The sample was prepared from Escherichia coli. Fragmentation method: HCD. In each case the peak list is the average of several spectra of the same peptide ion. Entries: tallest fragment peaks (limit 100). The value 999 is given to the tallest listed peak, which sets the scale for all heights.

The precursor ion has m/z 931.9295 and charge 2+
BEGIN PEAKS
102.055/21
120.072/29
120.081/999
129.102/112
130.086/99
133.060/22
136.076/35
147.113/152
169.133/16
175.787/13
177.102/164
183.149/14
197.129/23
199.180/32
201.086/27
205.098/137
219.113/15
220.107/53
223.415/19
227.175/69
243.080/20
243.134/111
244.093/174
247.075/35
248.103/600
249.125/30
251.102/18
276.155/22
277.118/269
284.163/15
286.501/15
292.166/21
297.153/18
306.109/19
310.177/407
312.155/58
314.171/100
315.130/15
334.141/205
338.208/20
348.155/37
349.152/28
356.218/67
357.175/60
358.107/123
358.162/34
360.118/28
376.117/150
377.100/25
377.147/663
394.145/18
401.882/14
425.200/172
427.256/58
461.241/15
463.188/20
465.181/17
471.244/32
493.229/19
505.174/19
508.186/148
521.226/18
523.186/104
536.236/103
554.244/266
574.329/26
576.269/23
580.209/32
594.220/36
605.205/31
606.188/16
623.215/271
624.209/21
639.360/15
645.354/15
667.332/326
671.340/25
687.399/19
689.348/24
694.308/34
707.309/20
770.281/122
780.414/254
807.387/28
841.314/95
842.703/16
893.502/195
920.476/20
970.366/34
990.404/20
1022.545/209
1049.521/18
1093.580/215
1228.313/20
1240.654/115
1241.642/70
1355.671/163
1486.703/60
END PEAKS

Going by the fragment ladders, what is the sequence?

The precursor ion (m/z 931.9295, charge 2+) has a neutral mass of 1861.844 Da.

y ions: C-terminus first, starting mass water plus a proton (19.018):
y1 147.113: +128.095 = K
y2 310.177: +163.064 = Y
y3 425.200: +115.023 = D
y4 554.244: +129.044 = E
y5 667.332: +113.088 = L/I
y6 780.414: +113.082 = L/I
y7 893.502: +113.088 = L/I
y8 1022.545: +129.043 = E
y9 1093.580: +71.035 = A
y10 1240.654: +147.074 = F
y11 1355.671: +115.017 = D
y12 1486.703: +131.032 = M
Mass difference, last y ion to MH+: 376.15 = residues left unassigned

Take a proton (1.007) as the start and read the b series from the N-terminus:
b? 248.103: +247.096 = residues left unassigned
b? 377.147: +129.044 = E
b? 508.186: +131.039 = M
b? 623.215: +115.029 = D
b? 770.281: +147.066 = F
b? 841.314: +71.033 = A
b? 970.366: +129.052 = E

Reading, N- to C-terminus: [gap 247.096]EMDFAELLLEDYK (unresolved stretches are given as masses). L is written for L/I.

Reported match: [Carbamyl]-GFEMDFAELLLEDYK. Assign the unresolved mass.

247.096: [Carbamyl]-GF, 247.096 by calculation
The peptide's calculated mass is 1861.844 Da.

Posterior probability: 99%
Explained peaks: 147.113: y1, 310.177: y2, 425.200: y3, 554.244: y4, 667.332: y5, 780.414: y6, 893.502: y7, 1022.545: y8, 1093.580: y9, 1240.654: y10, 1355.671: y11, 1486.703: y12, 248.103: b2, 377.147: b3, 508.186: b4, 623.215: b5, 770.281: b6, 841.314: b7, 970.366: b8, 129.102: y1-H2O, 130.086: y1-NH3, 292.166: y2-H2O, 536.236: y4-H2O, 605.205: b5-H2O, 220.107: a2, 349.152: a3, 199.180: internal-LL-CO, 201.086: internal-AE, 219.113: internal-FA, 227.175: internal-LL, 243.134: internal-EL, 247.075: internal-MD, 249.125: internal-FE-CO, 277.118: internal-FE, 314.171: internal-AEL, 334.141: internal-DFA, 338.208: internal-ELL-H2O, 348.155: internal-FAE, 356.218: internal-ELL, 358.107: internal-EMD-H2O, 358.162: internal-LED, 376.117: internal-EMD, 394.145: internal-MDF, 427.256: internal-AELL, 461.241: internal-FAEL, 463.188: internal-DFAE, 465.181: internal-MDFA, 471.244: internal-LLED, 521.226: internal-LEDY, 523.186: internal-FEMD, 102.055: immonium E, 120.081: immonium F, 136.076: immonium Y, 624.209: b5 M+1, 1241.642: y10 M+1